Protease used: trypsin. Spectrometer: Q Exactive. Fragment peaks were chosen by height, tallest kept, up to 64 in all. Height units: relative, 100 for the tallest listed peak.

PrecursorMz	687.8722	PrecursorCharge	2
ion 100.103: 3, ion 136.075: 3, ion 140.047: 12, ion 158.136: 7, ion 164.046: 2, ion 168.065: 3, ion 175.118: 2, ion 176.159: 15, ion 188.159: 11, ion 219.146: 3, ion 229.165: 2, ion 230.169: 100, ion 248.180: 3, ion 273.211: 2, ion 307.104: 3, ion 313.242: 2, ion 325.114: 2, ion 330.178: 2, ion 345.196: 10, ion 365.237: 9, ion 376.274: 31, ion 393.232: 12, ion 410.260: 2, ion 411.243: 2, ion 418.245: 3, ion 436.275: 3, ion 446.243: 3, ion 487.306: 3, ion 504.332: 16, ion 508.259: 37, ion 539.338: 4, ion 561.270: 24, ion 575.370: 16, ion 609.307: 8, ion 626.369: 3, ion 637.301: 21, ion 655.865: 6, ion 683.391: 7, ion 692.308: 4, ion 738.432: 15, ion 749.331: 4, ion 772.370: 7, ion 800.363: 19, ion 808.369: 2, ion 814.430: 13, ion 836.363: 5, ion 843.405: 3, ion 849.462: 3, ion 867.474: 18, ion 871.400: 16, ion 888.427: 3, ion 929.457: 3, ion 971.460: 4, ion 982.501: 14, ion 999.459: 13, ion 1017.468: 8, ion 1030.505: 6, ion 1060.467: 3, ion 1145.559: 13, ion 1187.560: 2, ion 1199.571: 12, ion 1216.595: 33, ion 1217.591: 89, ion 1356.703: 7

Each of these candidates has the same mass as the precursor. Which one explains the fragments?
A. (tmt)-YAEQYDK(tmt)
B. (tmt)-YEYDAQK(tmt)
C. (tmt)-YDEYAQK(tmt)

The answer is C, (tmt)-YDEYAQK(tmt). b and y ions matched to peaks: 4 for A, 8 for B and 12 for C.

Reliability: near certain
Annotated peaks: 376.274 y1, 504.332 y2, 575.370 y3, 738.432 y4, 867.474 y5, 982.501 y6, 393.232 b1, 508.259 b2, 637.301 b3, 800.363 b4, 871.400 b5, 999.459 b6, 487.306 y2-NH3, 849.462 y5-H2O, 365.237 a1, 609.307 a3, 772.370 a4, 843.405 a5, 971.460 a6, 136.075 imm(Y), 230.169 tag ion